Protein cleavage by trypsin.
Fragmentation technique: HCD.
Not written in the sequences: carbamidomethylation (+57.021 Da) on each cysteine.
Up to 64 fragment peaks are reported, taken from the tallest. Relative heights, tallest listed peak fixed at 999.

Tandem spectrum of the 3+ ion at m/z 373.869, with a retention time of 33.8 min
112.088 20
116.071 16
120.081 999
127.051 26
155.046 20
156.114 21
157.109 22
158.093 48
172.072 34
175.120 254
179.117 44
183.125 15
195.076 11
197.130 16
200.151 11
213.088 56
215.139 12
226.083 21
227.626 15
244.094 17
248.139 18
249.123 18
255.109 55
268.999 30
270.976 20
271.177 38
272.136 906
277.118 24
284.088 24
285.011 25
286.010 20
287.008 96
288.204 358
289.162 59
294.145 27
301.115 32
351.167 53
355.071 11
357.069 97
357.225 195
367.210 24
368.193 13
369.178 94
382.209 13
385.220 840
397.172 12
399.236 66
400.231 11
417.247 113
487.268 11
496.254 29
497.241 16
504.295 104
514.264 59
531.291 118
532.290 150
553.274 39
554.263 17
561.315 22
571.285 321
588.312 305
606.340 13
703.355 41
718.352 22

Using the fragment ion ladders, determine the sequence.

Precursor m/z = 373.869, charge = 3+, neutral mass = 1118.585 Da.

y ions: C-terminus first, starting mass water plus a proton (19.018):
y1 175.120: +156.102 = R
y2 288.204: +113.084 = L/I
y3 417.247: +129.043 = E
y4 531.291: +114.044 = N
y5 588.312: +57.021 = G
MH+ exceeds the last y ion by 531.28, corresponding to an open gap

b-ion ladder, read starting at the N-terminus, from a single proton (1.007):
b2 272.136: +271.129 = maybe D + R; order not shown
b3 385.220: +113.084 = L/I
b4 532.290: +147.070 = F
b6 703.355: +171.065 = maybe G + N; order not shown
Remainder from the last b ion to MH+ minus water: 398.23 = an open gap

Combined: <gap 271.129>LFGNELR. These steps give only the mass of each gap. Each L may be isoleucine.

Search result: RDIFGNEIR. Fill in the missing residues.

The gap of 271.129 is RD, calculated 271.128.
The whole peptide comes to 1118.583 Da, against 1118.585 measured.

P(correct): 99%
Assignments:
ion	m/z
y1 +R	175.120
y2 +I	288.204
y3 +E	417.247
y4 +N	531.291
y5 +G	588.312
y6++ +F	368.193
b2 +RD	272.136
b3 +I	385.220
b4 +F	532.290
b6 +GN	703.355
y1-H2O	157.109
y1-NH3	158.093
y2-NH3	271.177
y3-H2O	399.236
y4-NH3	514.264
y5-NH3	571.285
y6-NH3	718.352
b2-NH3	255.109
b3-H2O	367.210
a3	357.225
a4	504.295
internal GN	172.072
internal NE-H2O	226.083
internal NE	244.094
internal GNE	301.115
immonium R-NH3	112.088
immonium F	120.081